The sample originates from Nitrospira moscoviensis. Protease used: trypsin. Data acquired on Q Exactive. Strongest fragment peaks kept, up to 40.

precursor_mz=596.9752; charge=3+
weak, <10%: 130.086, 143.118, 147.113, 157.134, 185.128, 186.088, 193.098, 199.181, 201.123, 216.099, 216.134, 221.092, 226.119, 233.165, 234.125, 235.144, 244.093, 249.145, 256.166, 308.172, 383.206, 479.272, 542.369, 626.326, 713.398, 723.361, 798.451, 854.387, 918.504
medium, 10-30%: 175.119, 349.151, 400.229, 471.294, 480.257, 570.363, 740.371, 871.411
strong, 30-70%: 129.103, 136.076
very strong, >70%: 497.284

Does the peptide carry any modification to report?
No, none to report.

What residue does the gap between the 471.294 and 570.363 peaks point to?
The difference is 99.069, which corresponds to valine (V), residue mass 99.068.

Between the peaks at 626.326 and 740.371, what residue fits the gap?
A residue mass of 114.043, that of asparagine (N), matches the observed gap of 114.045.

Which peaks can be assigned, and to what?
136.076 Imm-Y, 157.134 internal-AL-CO, 175.119 y1+, 185.128 internal-AL, 186.088 internal-GQ, 193.098 internal-YG-CO, 216.099 internal-NE-CO, 216.134 b2+, 221.092 internal-YG, 226.119 internal-PGA, 244.093 internal-NE, 249.145 y5++, 256.166 internal-AAL, 349.151 internal-YGQ, 383.206 y4-NH3+, 400.229 y4+, 471.294 b5+, 480.257 y5-NH3+, 497.284 y5+, 542.369 a6+, 570.363 b6+, 626.326 y6+, 740.371 y7+, 854.387 y8-NH3+, 871.411 y8+, 918.504 b9+

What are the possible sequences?
SKAALVYGQMNEPPGAR - 99%

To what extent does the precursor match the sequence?
The theoretical m/z is 596.9736, which gives an error of +2.7 ppm.

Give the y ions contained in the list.
y1, y4, y5, y6, y7 and y8.